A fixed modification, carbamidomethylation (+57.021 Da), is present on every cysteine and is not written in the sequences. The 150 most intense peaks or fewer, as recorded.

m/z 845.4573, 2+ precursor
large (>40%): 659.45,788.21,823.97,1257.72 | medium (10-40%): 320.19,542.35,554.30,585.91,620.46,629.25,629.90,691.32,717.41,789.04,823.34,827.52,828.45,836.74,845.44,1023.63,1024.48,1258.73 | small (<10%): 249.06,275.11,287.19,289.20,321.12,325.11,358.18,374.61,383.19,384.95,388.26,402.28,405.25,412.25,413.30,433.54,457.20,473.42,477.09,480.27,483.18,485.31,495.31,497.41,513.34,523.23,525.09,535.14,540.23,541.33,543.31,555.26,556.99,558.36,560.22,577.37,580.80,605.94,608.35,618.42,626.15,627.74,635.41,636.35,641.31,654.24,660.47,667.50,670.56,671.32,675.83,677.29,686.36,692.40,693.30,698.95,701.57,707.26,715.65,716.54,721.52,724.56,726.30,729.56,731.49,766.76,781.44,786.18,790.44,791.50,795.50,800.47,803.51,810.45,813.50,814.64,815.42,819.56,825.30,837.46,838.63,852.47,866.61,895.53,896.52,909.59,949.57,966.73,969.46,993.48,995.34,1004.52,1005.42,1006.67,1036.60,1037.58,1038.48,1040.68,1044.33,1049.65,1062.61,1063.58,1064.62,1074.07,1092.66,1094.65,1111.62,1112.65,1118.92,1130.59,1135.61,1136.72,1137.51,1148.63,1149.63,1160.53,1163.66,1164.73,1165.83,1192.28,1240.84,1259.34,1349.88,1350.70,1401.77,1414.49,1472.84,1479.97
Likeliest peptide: TFAIPHGGGGPGVGPVAAK (firm)
Elemental formula: C77H120N22O21
Monoisotopic mass: 1688.8998 Da
Matched intensity: 26%
Residues the ladder does not order: T1-F2, P5-H6, P11-G12, A18-K19
Peak annotations: 249.06 b2+, 289.20 y3+, 320.19 b3+, 388.26 y4+, 405.25 a4+, 485.31 y5+, 542.35 y6+, 543.31 y6+ 13C, 629.25 y15++, 641.31 y7+, 667.50 b6+, 724.56 b7+, 781.44 b8+, 795.50 y9+, 836.74 precursor-H2O++, 852.47 y10+, 895.53 b10+, 896.52 b10+ 13C, 909.59 y11+, 949.57 y12-NH3+, 1023.63 y13+, 1024.48 y13+ 13C, 1049.65 b12+, 1130.59 b13-H2O+, 1148.63 b13+, 1149.63 b13+ 13C, 1257.72 y15+, 1258.73 y15+ 13C, 1401.77 b16+, 1472.84 b17+

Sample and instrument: The sample derives from Cutibacterium granulosum DSM 20700. Proteolysis: trypsin. Spectra were recorded on Orbitrap Fusion Lumos using CID fragmentation. Low-resolution MS/MS; allow 0.5 m/z on fragment masses.